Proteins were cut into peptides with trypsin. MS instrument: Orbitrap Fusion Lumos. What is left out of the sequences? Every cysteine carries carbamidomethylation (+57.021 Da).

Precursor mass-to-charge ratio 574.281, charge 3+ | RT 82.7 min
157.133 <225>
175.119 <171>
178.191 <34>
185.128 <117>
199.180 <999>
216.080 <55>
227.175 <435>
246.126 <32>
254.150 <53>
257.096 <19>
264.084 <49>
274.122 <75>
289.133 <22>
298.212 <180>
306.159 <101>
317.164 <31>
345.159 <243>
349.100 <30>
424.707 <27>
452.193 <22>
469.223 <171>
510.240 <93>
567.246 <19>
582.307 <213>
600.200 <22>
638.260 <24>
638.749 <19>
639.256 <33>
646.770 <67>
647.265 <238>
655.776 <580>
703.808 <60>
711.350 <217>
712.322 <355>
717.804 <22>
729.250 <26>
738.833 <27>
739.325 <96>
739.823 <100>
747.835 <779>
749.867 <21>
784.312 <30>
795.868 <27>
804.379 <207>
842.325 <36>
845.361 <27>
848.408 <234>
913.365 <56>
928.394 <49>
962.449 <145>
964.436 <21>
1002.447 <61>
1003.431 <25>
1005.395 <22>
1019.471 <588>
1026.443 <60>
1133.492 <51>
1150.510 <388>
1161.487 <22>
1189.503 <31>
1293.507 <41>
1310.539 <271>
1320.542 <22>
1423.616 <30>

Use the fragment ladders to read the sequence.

The neutral mass calculated from the precursor m/z 574.281 and charge 3+ is 1719.821 Da.

y fragments, read from the C-terminus, starting with one water and one proton (19.018):
y1 175.119: +156.101 = R
y2 306.159: +131.040 = M
y3 469.223: +163.064 = Y
y4 582.307: +113.084 = L/I
y5 711.350: +129.043 = E
y6 848.408: +137.058 = H
y7 962.449: +114.041 = N
y8 1019.471: +57.022 = G
y9 1150.510: +131.039 = M
y10 1310.539: +160.029 = C(+57.02)
y11 1423.616: +113.077 = L/I
Going from the last y ion to the whole peptide (MH+): 297.21 = a gap, not read here

Take a proton (1.007) as the start and read the b series from the N-terminus:
b2 227.175: +226.168 = tentatively L/I + L/I
b3 298.212: +71.037 = A

Combined: <226.168>ALCMGNHELYMR. These steps give only the mass of each gap. Mass does not tell L from I, so L stands for either.

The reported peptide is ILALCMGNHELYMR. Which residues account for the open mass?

226.168 Da is IL, whose residues add up to 226.168.
Its calculated mass is 1719.826 Da, and the precursor gives 1719.821.

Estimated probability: 0.99
Ion assignments:
* 199.18 = a2
* 747.84 = y12++
* 1019.47 = y8
* 655.78 = y10++
* 227.18 = b2
* 1150.51 = y9
* 712.32 = y11++
* 1310.54 = y10
* 345.16 = ALC internal
* 647.27 = y10-NH3++
* 848.41 = y6
* 157.13 = LA-CO internal
* 711.35 = y5
* 582.31 = y4
* 804.38 = y13++
* 298.21 = b3
* 175.12 = y1
* 469.22 = y3
* 962.45 = y7
* 185.13 = LA internal
* 306.16 = y2
* 739.82 = y12-NH3++ isotope
* 739.33 = y12-NH3++
* 510.24 = y8++
* 274.12 = LC internal
* 646.77 = y10-H2O++
* 1002.45 = y8-NH3
* 703.81 = y11-NH3++
* 1133.49 = y9-NH3
* 1293.51 = y10-NH3
* 246.13 = LC-CO internal
* 1423.62 = y11
* 349.10 = CMG internal
* 738.83 = y12-H2O++
* 795.87 = y13-NH3++
* 424.71 = y6++
* 289.13 = y2-NH3
* 452.19 = y3-NH3
* 567.25 = y9-NH3++